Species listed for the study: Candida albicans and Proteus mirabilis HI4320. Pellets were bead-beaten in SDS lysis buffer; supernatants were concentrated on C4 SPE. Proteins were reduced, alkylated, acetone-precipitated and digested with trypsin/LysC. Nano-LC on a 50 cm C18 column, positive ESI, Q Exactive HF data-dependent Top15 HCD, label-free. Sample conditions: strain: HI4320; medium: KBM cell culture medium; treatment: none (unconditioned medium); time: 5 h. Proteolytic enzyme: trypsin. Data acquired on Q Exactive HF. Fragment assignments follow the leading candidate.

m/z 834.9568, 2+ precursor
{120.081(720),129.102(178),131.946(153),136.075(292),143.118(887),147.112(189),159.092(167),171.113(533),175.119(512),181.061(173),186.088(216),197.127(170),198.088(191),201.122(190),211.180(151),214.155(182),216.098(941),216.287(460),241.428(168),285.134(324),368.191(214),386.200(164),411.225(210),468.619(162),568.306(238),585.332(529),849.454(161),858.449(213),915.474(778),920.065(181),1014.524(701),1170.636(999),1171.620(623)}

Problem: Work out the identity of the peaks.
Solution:
143.118: a2+
159.092: imm W
171.113: b2+
175.119: y1+
198.088: int(SQ-H2O)
201.122: int(IS)
216.098: int(SQ)
368.191: b4-H2O+
386.200: b4+
411.225: int(PLAE)
568.306: y5-NH3+
585.332: y5+
858.449: y7+
915.474: y8+
1014.524: y9+
1170.636: y11+

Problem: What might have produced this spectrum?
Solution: GISQIGVVGSWPLAER - 0.99

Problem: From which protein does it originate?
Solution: LPS-assembly protein LptD (imp, B4F2H9, Proteus mirabilis), residues 687 to 702.

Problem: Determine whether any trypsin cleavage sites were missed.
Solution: None.

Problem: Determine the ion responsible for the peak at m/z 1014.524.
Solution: The signal at m/z 1014.524 is annotated y9+: the last 9 residues (VGSWPLAER), charge 1+.

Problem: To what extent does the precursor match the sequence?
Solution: Taking 834.9570 as the calculated m/z, the error equals -0.3 ppm.